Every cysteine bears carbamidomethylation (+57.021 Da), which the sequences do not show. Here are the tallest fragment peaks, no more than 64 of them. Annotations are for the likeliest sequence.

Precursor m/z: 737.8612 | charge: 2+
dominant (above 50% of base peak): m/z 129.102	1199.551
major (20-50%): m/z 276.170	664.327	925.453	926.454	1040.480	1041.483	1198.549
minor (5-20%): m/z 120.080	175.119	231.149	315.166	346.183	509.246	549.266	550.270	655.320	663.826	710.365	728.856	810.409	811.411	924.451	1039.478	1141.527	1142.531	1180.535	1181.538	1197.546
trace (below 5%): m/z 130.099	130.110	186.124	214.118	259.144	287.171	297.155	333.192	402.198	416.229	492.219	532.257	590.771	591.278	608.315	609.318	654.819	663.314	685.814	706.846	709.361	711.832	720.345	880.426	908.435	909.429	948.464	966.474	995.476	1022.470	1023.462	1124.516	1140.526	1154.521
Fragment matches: no assignments
Proposed peptide: unknown

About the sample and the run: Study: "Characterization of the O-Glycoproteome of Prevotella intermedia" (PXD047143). Sampled organism(s): Prevotella intermedia ATCC 25611 = DSM 20706. The sample: strain: ATCC 25611. Proteins were cut into peptides with trypsin. The instrument in this experiment was Orbitrap Fusion Lumos.